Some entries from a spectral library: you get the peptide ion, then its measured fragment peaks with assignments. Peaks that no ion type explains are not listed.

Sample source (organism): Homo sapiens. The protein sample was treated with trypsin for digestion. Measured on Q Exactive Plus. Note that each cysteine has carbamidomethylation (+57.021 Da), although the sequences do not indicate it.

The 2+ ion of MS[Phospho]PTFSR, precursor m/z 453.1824
120.080; 74 imm. F
158.093; 38 y1-NH3
175.118; 346 y1
201.069; 220 b2-H3PO4
245.124; 50 y2-NH3
262.151; 157 y2
299.044; 84 b2
304.162; 63 y5^2
338.671; 53 y6-H3PO4^2
392.193; 59 y3-NH3
404.193; 273 p-H3PO4^2
409.218; 474 y3
510.266; 1000 y4
607.318; 844 y5
676.340; 316 y6-H3PO4
Confidence: 0.99

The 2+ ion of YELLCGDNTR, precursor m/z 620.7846
133.043; 37 imm. C(cam)
136.075; 549 imm. Y
175.118; 128 y1
199.181; 114 int LL-CO
227.175; 18 int LL
243.133; 18 int EL
265.118; 525 a2
276.167; 37 y2
293.113; 939 b2
361.646; 38 y6^2
390.208; 238 y3
406.197; 202 b3
562.256; 359 y5
722.287; 1000 y6
835.371; 675 y7
948.455; 612 y8
Confidence: 0.99

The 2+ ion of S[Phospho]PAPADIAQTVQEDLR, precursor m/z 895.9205
167.081; 63 b2-H3PO4
175.119; 63 y1
238.118; 599 b3-H3PO4
265.057; 221 b2
266.149; 166 int PAP
284.124; 316 int PAD
288.202; 208 y2
336.094; 226 b3
355.162; 40 int APAD
397.208; 149 int PADI
403.227; 38 y3
468.241; 47 int PADIA
596.305; 48 int PADIAQ
660.327; 156 y5
728.371; 377 y13^2
759.400; 155 y6
860.445; 335 y7
988.500; 244 y8
1059.538; 771 y9
1287.654; 196 y11
1455.732; 1000 y13
Confidence: 0.99

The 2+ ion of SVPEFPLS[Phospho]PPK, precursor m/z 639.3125
120.081; 47 imm. F
129.102; 40 y1-H2O
147.112; 25 y1
159.112; 436 a2
187.108; 50 b2
199.107; 510 int PE-CO
227.102; 1000 int PE
244.165; 114 y2
310.689; 28 y6-H3PO4^2
323.206; 42 y3-H2O
341.217; 567 y3
359.681; 38 y6^2
374.169; 333 int PEF
410.238; 232 y4-H3PO4
497.272; 646 y9-H3PO4^2
546.259; 120 y9^2
620.372; 730 y6-H3PO4
718.352; 317 y6
767.443; 817 y7-H3PO4
865.419; 302 y7
896.476; 231 y8-H3PO4
993.542; 228 y9-H3PO4
Confidence: 0.99